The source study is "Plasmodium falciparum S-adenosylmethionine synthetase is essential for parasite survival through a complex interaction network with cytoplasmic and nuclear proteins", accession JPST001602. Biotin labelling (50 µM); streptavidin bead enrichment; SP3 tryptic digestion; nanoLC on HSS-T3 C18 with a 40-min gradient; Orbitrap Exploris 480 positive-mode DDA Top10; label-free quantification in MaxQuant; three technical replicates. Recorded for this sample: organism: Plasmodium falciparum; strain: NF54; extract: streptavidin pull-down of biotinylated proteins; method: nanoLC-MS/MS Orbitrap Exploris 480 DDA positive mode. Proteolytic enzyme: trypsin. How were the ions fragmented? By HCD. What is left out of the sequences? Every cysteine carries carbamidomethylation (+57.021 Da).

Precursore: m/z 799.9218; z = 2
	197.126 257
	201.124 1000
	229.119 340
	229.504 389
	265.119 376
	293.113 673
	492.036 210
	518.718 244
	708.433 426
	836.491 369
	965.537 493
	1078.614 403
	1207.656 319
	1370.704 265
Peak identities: 201.124 [a2+] | 229.119 [b2+] | 265.119 [int(YE-CO)] | 293.113 [int(YE)] | 708.433 [y6+] | 836.491 [y7+] | 965.537 [y8+] | 1078.614 [y9+] | 1207.656 [y10+] | 1370.704 [y11+]
Hits:
* DIYELEQFTSIIK 0.99
Modifications: none | Elemental formula: C74H115N15O24 | Explained intensity: 81%